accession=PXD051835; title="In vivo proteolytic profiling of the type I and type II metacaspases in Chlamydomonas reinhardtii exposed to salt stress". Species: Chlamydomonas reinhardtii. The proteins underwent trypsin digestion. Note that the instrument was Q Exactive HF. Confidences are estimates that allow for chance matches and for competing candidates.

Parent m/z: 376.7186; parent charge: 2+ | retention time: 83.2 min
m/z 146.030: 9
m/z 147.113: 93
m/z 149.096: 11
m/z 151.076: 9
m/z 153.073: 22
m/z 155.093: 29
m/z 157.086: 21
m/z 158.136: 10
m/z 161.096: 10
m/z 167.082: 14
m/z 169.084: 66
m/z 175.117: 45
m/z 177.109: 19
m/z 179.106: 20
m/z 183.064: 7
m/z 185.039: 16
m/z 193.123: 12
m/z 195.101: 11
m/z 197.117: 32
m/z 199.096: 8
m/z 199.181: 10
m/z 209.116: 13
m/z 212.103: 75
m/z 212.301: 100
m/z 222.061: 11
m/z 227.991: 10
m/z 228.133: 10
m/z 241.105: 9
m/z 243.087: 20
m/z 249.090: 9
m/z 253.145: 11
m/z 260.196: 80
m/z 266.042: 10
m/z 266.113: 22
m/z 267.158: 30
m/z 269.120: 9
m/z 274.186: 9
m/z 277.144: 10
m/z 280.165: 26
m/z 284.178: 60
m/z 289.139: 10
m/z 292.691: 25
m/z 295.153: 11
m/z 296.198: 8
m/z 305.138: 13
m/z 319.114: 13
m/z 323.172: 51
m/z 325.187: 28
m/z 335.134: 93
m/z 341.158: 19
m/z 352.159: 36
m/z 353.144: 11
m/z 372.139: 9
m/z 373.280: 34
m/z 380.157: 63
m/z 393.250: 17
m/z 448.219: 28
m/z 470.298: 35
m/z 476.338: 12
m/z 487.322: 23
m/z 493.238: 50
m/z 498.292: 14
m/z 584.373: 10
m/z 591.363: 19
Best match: (pyro)-QGPNLLK
Chance of being right: 98%
Alternative assignments: none close
PTMs: cyclisation to pyroglutamate on the N-terminus; Formula: C34H57N9O10; Calculated monoisotopic mass: 751.4228 Da; Mass error: -0.3 ppm; Explained intensity: 35%; Taxon: Chlamydomonas reinhardtii; Order not fixed by the main ion series: Q1-G2
Assignments:
- 147.113: y1
- 249.090: b3-NH3
- 260.196: y2
- 266.113: b3
- 284.178: y5-NH3^2+
- 292.691: y5^2+
- 325.187: int. PNL
- 352.159: a4
- 373.280: y3
- 380.157: b4
- 470.298: y4-NH3
- 487.322: y4
- 493.238: b5
- 584.373: y5